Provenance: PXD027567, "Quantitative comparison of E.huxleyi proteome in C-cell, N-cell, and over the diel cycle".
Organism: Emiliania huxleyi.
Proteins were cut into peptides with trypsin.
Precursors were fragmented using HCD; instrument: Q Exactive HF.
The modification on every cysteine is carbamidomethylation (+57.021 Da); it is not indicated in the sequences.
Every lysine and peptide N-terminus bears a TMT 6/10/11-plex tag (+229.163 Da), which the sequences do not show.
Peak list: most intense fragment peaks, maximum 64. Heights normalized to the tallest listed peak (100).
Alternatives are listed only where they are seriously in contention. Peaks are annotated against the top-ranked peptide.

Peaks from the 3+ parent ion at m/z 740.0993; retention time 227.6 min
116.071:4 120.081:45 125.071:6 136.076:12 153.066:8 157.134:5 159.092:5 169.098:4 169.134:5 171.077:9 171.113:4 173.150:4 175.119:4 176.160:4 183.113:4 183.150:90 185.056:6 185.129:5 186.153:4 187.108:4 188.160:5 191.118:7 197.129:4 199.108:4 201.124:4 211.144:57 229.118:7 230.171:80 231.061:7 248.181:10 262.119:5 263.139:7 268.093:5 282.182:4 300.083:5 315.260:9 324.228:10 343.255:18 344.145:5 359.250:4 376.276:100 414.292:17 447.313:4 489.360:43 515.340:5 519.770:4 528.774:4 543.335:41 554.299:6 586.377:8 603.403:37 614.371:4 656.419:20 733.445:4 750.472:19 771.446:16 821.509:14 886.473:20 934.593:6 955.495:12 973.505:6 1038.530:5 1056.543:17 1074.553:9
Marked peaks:
376.276  y(1)
183.150  int(PI-CO)
230.171  tag ion
211.144  int(PI)
120.081  immonium F
489.360  y(2)
543.335  b(3)
603.403  y(3)
886.473  b(6)
656.419  b(4)
750.472  y(4)
343.255  b(1)
414.292  b(2)
1056.543  b(8)-H2O
771.446  b(5)
821.509  y(5)
955.495  b(7)-H2O
324.228  int(PII)
1074.553  b(8)
315.260  a(1)
586.377  y(3)-NH3
229.118  int(LD)
231.061  int(DD)
973.505  b(7)
934.593  y(6)
344.145  int(LDD)
157.134  int(IA-CO)
515.340  a(3)
185.129  int(IA)
262.119  int(FN)
201.124  int(LD-CO)
733.445  y(4)-NH3
359.250  y(1)-NH3
171.113  int(TP-CO)
199.108  int(TP)
Peptide: LAELDDSTPIIAFNLK, secure
Theoretical neutral mass: 2217.2662 Da
Mass error: +4.4 ppm
Backbone bonds with an ion: 14 of 15
Neutral mass: 2217.276 Da
Residues the ladder does not order: P9-I10